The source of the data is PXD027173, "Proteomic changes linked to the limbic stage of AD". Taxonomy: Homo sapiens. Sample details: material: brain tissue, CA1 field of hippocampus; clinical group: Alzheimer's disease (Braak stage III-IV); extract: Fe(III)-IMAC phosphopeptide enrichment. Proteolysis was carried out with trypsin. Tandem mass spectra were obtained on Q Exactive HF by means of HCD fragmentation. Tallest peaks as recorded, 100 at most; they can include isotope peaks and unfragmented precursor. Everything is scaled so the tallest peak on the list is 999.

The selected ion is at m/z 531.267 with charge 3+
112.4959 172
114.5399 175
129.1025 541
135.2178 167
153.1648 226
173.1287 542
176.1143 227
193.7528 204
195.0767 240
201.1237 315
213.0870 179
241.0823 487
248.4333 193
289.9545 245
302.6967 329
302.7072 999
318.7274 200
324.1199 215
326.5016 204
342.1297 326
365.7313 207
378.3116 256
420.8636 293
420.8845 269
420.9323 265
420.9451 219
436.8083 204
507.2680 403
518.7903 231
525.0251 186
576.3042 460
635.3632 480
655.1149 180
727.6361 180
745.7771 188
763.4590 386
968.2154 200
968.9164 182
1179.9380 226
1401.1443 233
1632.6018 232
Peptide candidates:
- (pyro)-QETVDC(cam)LKKFNAR (0.99)
PTMs: cyclisation to pyroglutamate on the N-terminus and carbamidomethylation on C6; Elemental formula: C68H110N20O22S
Peak annotations: y4 507.2680; y5 635.3632; y6 763.4590; y8²⁺ 518.7903; y9²⁺ 576.3042; b2 241.0823; b3 342.1297; b3-H2O 324.1199; a2 213.0870